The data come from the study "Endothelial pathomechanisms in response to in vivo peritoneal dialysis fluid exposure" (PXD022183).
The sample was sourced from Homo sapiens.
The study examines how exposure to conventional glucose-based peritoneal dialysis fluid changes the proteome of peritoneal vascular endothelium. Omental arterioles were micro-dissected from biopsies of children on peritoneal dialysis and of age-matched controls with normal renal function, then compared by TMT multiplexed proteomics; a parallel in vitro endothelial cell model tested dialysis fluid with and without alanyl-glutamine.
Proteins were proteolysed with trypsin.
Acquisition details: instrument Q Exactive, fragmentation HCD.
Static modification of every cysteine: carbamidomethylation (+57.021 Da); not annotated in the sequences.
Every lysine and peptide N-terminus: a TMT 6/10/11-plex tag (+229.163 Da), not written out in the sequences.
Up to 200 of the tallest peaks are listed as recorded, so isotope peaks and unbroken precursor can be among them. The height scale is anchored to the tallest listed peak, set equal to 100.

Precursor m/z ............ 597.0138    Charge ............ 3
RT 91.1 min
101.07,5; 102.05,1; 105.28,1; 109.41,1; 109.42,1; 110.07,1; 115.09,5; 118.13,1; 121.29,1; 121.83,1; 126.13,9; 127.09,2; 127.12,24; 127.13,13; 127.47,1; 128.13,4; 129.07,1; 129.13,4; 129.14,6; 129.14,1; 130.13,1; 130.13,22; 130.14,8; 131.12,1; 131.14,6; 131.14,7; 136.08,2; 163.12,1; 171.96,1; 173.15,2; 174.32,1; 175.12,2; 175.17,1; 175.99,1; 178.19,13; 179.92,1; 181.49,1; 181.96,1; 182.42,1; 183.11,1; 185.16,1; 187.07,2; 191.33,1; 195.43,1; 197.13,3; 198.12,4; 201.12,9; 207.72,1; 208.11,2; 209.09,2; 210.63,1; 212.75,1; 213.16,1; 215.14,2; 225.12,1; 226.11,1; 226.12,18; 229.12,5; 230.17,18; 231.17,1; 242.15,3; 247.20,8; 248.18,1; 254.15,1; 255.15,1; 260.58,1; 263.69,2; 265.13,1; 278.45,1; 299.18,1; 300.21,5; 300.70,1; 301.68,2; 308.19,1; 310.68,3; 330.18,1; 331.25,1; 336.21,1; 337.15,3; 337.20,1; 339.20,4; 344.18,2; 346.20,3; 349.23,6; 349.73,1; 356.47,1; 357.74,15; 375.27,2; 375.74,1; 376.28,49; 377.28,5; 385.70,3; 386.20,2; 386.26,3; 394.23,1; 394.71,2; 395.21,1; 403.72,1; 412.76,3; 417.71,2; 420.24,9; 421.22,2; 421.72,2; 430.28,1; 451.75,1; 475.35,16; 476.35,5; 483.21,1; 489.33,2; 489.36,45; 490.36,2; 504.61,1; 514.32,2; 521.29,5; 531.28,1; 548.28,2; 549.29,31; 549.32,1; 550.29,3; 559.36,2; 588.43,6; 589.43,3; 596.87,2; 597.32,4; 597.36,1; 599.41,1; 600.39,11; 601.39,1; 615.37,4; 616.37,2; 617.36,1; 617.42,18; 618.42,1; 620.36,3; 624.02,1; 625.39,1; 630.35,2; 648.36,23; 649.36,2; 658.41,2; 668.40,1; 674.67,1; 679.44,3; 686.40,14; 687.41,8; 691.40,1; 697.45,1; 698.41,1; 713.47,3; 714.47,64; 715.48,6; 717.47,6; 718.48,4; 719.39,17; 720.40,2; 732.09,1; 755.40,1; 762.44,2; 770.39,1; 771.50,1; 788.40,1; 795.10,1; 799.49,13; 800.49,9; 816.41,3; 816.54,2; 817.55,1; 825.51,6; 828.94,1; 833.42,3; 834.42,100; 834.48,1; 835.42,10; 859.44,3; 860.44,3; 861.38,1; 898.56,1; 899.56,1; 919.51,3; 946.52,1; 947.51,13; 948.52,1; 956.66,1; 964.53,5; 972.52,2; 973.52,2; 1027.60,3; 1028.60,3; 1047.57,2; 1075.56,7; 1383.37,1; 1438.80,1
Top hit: W(kyn)EVADLQPQLK 90%
Mods: oxidation to kynurenine on W1; Calculated mass: 1788.0187 Da; Precursor mass error: +0.5 ppm; Explained intensity: 69%; Backbone bonds with an ion: 10 of 10; Protein match: Cytochrome b-c1 complex subunit 2, mitochondrial (UQCRC2, P22695); Location: 149-159; Organism: Homo sapiens; Neutral mass: 1788.020 Da
Ion assignments: 376.28 y1; 489.36 y2; 617.42 y3; 714.47 y4; 357.74 y4++; 420.24 b1; 549.29 b2; 648.36 b3; 719.39 b4; 834.42 b5; 947.51 b6; 1075.56 b7; 599.41 y3-H2O; 600.39 y3-NH3; 300.70 y3-NH3++; 697.45 y4-NH3; 349.23 y4-NH3++; 825.51 y5-NH3; 531.28 b2-H2O; 630.35 b3-H2O; 816.41 b5-H2O; 521.29 a2; 620.36 a3; 691.40 a4; 919.51 a6; 1047.57 a7; 187.07 internal AD; 198.12 internal QP-CO; 201.12 internal EV-CO; 226.12 internal QP; 229.12 internal EV; 242.15 internal LQ; 339.20 internal LQP; 101.07 Q immonium; 102.05 E immonium; 230.17 cleaved tag; 126.13 tag reporter; 127.12 tag reporter; 127.13 tag reporter; 128.13 tag reporter; 129.13 tag reporter; 129.14 tag reporter; 129.14 tag reporter; 130.13 tag reporter; 130.13 tag reporter; 130.14 tag reporter; 131.14 tag reporter; 131.14 tag reporter; 231.17 cleaved tag isotope; 349.73 y4-NH3++ isotope; 377.28 y1 isotope; 490.36 y2 isotope; 550.29 b2 isotope; 601.39 y3-NH3 isotope; 618.42 y3 isotope; 649.36 b3 isotope; 715.48 y4 isotope; 720.40 b4 isotope; 835.42 b5 isotope; 948.52 b6 isotope